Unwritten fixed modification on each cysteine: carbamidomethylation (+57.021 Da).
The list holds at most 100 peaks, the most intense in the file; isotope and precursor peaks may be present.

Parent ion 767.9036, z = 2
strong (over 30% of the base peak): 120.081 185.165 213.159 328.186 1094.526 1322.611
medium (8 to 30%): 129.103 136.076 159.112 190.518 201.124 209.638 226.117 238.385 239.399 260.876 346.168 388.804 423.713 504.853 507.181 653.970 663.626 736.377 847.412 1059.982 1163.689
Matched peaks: 736.377 (y6); 1094.526 (y10); 213.159 (b2 +LV); 328.186 (b3 +D); 129.103 (y1-H2O); 847.412 (y7-H2O); 185.165 (a2); 120.081 (immonium F)
Candidate: LVDLGATEAEEFLK
Certainty: 0.90
Close rivals: none close
PTMs: none; Calculated monoisotopic mass: 1533.7926 Da; Precursor mass error: +0.0 ppm; Explained intensity: 51%; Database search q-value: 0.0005; Protein: Obg-like ATPase 1 (TRIADDRAFT_30808, B3S896); Protein positions: 259-272; Neutral mass: 1533.793 Da; Residues the ladder does not order: L1-V2, G5-E8, A9-K14

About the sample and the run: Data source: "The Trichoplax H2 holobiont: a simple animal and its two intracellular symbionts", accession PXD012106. The biological source of the sample is Trichoplax sp. H2. Conditions of this sample: material: whole animals. enzyme=trypsin. The mass spectrometer used was Q Exactive, with HCD as the fragmentation method.